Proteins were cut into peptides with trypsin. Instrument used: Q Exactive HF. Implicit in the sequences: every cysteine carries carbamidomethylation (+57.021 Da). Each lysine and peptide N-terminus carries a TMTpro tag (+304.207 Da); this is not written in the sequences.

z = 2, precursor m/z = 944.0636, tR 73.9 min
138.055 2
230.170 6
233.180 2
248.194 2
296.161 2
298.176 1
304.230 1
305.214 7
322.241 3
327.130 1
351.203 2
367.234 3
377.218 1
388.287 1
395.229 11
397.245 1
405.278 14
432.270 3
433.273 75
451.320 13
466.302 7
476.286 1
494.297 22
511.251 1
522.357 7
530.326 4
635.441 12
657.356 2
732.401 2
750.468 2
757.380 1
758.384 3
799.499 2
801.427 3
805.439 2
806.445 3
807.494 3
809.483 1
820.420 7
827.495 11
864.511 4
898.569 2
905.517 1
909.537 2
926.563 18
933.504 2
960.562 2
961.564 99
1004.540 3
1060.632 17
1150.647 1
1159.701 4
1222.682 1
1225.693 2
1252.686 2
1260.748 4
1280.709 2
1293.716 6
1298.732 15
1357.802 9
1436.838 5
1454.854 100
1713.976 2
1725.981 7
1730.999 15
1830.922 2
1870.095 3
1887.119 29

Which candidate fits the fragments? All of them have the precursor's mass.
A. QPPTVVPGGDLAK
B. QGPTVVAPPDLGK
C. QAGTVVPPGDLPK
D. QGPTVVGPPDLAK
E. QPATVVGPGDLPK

Best fit: A
b and y ions matched to peaks: 17 for A, 3 for B, 3 for C, 7 for D and 6 for E.

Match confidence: firm, 99%
Fragment matches: internal PPT 296.161 | internal PTV 298.176 | cleaved tag 305.214 | internal PGGD 327.130 | internal PPTV 395.229 | internal PTVV 397.245 | a1 405.278 | b1 433.273 | y1 451.320 | internal PPTVV 494.297 | internal PGGDLA 511.251 | y2 522.357 | b2 530.326 | y3 635.441 | y4 750.468 | a5 799.499 | y5 807.494 | b5-H2O 809.483 | b5 827.495 | y6 864.511 | a6 898.569 | b6-NH3 909.537 | b6 926.563 | y7 961.564 | y8 1060.632 | y9 1159.701 | b10 1252.686 | y10 1260.748 | y11 1357.802 | y12-H2O 1436.838 | y12 1454.854 | precursor 1887.119